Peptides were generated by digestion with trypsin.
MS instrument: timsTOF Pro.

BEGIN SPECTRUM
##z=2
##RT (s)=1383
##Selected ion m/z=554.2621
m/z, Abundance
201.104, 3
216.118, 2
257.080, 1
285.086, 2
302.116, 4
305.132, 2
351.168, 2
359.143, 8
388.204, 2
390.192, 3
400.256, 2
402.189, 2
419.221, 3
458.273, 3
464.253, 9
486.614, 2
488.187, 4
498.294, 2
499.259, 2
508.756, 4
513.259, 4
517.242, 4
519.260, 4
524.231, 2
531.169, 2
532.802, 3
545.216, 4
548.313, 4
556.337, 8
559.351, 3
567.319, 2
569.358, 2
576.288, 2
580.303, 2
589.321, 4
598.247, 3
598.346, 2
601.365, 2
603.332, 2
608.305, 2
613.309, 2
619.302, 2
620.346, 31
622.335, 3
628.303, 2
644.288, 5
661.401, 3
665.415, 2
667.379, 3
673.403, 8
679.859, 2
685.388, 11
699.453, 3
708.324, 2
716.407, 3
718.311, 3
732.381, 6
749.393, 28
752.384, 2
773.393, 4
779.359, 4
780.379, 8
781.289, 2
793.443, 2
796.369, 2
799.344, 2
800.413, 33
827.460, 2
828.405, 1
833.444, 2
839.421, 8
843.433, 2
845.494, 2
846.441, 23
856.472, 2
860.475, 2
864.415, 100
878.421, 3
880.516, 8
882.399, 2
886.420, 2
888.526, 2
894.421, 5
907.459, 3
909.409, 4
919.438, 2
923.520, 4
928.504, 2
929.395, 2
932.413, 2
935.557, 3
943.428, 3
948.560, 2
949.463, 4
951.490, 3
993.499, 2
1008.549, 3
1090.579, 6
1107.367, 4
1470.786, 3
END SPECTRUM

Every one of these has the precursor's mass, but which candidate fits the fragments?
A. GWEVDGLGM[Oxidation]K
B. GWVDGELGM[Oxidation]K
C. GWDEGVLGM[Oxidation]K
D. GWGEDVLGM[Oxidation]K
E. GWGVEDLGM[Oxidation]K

Answer: C
Per candidate, the matched b and y ions number 3 for A, 3 for B, 6 for C, 3 for D and 4 for E.

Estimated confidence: 99%
Interpreted peaks:
mz,ion
351.168,y3
400.256,y4-CH4SO
464.253,y4
488.187,b4
517.242,y9-NH3(2+)
620.346,y6
685.388,y7-CH4SO
749.393,y7
796.369,b8-H2O
800.413,y8-CH4SO
864.415,y8